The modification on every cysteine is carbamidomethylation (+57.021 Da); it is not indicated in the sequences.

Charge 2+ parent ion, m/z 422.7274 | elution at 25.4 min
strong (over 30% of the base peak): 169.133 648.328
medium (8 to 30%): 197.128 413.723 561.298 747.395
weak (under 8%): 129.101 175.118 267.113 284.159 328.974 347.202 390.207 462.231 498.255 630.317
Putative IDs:
- PVSVDTAR (almost certain, 99%)
Theoretical neutral mass: 843.4450 Da | Precursor mass error: -5.7 ppm | Matched intensity: 96% | Protein match: FH1/FH2 domain-containing protein 1 (FHOD1, Q9Y613) | Taxon: Homo sapiens | Precursor neutral mass: 843.440 Da | Order not fixed by the main ion series: T6-A7
Ions assigned:
648.328,y6+
169.133,a2+
197.128,b2+
747.395,y7+
413.723,p-H2O++
561.298,y5+
347.202,y3+
462.231,y4+
284.159,b3+
175.118,y1+
630.317,y6-H2O+
498.255,b5+

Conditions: Organism of origin: Homo sapiens. The peptide ions were fragmented by HCD.